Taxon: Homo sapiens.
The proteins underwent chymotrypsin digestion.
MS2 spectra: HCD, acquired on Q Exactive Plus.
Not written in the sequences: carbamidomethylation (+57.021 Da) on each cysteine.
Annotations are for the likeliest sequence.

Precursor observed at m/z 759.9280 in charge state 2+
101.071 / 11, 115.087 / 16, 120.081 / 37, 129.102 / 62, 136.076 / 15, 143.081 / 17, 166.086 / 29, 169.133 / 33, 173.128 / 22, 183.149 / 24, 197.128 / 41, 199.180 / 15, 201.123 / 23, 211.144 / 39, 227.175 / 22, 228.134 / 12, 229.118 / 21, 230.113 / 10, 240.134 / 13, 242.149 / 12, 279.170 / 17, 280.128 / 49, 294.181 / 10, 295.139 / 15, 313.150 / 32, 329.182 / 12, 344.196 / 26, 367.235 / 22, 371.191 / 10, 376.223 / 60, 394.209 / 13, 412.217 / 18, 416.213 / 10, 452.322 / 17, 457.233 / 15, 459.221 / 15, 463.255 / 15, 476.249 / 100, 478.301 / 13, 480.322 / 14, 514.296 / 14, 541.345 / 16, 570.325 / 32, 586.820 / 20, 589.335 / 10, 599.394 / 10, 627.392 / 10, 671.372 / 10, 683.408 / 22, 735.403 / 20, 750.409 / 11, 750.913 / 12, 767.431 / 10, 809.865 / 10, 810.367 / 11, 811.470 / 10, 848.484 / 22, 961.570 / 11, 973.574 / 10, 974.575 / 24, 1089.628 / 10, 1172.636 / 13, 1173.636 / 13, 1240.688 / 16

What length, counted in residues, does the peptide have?
15 residues.

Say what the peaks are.
imm Q = 101.071; a2 = 115.087; imm F = 120.081; b2 = 143.081; y1 = 166.086; b3 = 230.113; int(LGA) = 242.149; y2 = 279.170; b4-H2O = 313.150; int(TVQ) = 329.182; int(LGAE) = 371.191; b5-H2O = 412.217; int(STVQ) = 416.213; y4 = 478.301; y5-H2O = 589.335; b7 = 671.372; y7 = 735.403; b8-NH3 = 767.431; y8 = 848.484; y9 = 961.570; y10 = 1089.628; b13 = 1240.688

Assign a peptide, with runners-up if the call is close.
AASTVQILGAEKALF [confident]

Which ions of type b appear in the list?
b2, b3, b7 and b13.

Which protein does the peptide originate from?
Nucleolar protein 58 (NOP58, Q9Y2X3), residues 312 to 326.

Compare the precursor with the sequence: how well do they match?
The deviation from the calculated m/z of 759.9299 is -2.6 ppm.